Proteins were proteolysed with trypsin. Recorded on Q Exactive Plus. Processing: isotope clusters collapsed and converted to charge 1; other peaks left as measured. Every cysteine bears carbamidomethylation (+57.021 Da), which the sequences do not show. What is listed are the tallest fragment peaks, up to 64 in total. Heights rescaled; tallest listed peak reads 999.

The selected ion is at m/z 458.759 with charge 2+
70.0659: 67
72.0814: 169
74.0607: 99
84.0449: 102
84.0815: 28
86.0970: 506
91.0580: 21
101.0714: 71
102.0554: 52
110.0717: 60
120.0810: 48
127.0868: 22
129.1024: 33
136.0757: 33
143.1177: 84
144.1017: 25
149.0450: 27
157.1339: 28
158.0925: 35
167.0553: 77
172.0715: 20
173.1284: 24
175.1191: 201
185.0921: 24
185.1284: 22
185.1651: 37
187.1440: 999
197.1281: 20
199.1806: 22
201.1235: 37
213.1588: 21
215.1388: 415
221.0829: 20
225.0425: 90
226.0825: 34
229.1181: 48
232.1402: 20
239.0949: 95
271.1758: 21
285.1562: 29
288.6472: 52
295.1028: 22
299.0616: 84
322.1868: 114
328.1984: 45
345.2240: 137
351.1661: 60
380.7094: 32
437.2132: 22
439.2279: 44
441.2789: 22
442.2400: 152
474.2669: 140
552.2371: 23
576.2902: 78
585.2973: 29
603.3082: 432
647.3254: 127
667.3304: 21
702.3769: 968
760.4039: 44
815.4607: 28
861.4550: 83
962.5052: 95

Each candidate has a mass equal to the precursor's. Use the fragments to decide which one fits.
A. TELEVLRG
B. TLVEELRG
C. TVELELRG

Candidate B: TLVEELRG. Totals of matched b and y ions: 3 for A, 7 for B and 5 for C.

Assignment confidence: 99%
Labelled peaks:
imm V: 72.0814
a1: 74.0607
imm E-18: 84.0449
imm L/I: 86.0970
imm E: 102.0554
LV-28 internal: 185.1651
a2: 187.1440
b2-18: 197.1281
VE-28 internal: 201.1235
LV internal: 213.1588
b2: 215.1388
VE internal: 229.1181
y2: 232.1402
y3-17: 328.1984
y3: 345.2240
y4: 474.2669
y5-18: 585.2973
y5: 603.3082
y6: 702.3769
y7: 815.4607